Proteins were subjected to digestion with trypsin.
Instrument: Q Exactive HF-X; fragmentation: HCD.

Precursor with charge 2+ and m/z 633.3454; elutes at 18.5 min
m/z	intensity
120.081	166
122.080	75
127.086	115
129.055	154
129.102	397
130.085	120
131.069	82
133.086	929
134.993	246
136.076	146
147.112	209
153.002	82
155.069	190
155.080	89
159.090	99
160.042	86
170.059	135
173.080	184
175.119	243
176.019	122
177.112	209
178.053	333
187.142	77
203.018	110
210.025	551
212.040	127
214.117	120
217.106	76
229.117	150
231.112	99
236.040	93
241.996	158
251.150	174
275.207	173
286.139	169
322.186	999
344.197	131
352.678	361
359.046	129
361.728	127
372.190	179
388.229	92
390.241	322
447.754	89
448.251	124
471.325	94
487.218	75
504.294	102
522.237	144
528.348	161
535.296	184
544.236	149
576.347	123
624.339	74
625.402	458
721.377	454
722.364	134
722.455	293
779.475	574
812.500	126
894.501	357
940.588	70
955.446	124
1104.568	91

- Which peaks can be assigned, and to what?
  120.081 imm. F, 129.102 y1-H2O, 130.085 y1-NH3, 147.112 y1, 231.112 a2, 275.207 y2, 286.139 internal-IDG, 344.197 a3, 361.728 y7++, 372.190 b3, 390.241 y8++, 447.754 y9++, 448.251 internal-PPGPV, 471.325 y4, 487.218 b4, 504.294 y10++, 528.348 y5, 544.236 b5, 576.347 internal-PPGPVK, 624.339 p-H2O++, 625.402 y6, 722.455 y7, 779.475 y8, 894.501 y9

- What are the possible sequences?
  [Gln->pyro-Glu]-QFIDGPPGPVKK (0.99)

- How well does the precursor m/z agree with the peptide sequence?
  Error -4.2 ppm vs. calculated m/z 633.3481.